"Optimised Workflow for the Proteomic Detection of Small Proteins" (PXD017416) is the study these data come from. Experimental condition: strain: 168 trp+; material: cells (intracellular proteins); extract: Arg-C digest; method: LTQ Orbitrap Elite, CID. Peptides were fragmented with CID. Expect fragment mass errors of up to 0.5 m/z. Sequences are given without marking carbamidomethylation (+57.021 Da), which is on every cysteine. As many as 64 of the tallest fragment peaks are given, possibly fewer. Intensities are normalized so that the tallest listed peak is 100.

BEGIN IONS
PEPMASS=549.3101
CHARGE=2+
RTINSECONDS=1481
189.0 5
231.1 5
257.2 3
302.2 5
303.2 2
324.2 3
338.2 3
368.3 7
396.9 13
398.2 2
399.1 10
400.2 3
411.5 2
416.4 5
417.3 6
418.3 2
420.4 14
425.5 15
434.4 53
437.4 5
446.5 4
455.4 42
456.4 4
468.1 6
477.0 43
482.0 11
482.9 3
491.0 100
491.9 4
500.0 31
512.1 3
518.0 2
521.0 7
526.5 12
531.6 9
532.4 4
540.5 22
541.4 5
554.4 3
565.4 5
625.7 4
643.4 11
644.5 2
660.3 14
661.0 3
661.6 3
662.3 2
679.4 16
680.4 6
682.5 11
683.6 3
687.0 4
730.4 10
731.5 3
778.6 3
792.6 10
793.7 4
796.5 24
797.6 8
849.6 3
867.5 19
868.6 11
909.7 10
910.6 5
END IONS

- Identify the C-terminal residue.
  V, that is, valine.

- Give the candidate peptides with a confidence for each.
  GMINKVSHLV
Confidence: firm, 99%
Lower-ranked matches: nothing close

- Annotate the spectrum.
  189.0: b2 | 231.1: y2 | 302.2: b3 | 368.3: y3 | 398.2: b4-H2O | 399.1: b4-NH3 or y7^2+ | 416.4: b4 | 434.4: b8^2+ | 437.4: y4-H2O | 455.4: y4 | 456.4: y4 isotope | 491.0: b9^2+ | 526.5: b5-H2O | 540.5: precursor-H2O^2+ | 554.4: y5 | 643.4: b6 | 644.5: b6 isotope | 682.5: y6 | 683.6: y6 isotope | 730.4: b7 | 731.5: b7 isotope | 778.6: y7-H2O | 796.5: y7 | 797.6: y7 isotope | 849.6: b8-H2O | 867.5: b8 | 868.6: b8 isotope | 909.7: y8 | 910.6: y8 isotope